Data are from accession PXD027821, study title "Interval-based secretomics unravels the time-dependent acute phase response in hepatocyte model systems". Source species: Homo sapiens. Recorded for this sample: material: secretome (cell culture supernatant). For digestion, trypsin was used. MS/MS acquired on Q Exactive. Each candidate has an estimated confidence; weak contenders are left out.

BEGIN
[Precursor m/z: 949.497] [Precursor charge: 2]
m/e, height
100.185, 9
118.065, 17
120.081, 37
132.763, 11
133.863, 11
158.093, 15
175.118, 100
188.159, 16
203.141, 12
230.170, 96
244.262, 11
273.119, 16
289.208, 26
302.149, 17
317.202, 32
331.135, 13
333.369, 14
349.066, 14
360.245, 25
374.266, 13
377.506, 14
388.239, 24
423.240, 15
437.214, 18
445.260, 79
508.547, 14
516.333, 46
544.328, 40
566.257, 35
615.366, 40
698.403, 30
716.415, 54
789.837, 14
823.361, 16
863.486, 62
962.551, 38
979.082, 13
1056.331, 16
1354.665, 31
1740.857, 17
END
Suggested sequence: [+229.1629]-SAGVATFVIQEEFDR - 95%; [+229.1629]-SAGVATFVLQEEFDR - 5%
The sequence fits with Ile and with Leu.
Modifications: a TMT 6/10/11-plex tag on the N-terminus
Monoisotopic mass: 1896.9784 Da
Matched intensity: 77%
Peak annotations for the leading candidate: y(1)+ at 175.118 | tag ion at 230.170 | b(3)+ at 445.260 | b(7)+ at 863.486 | b(6)+ at 716.415 | a(4)+ at 516.333 | b(5)+ at 615.366 | b(4)+ at 544.328 | b(8)+ at 962.551 | Imm-F at 120.081 | y(4)+ at 566.257 | b(1)+ at 317.202 | y(11)+ at 1354.665 | b(6)-H2O+ at 698.403 | a(1)+ at 289.208 | a(2)+ at 360.245 | b(2)+ at 388.239 | y(3)+ at 437.214 | y(6)+ at 823.361 | y(2)-NH3+ at 273.119 | y(1)-NH3+ at 158.093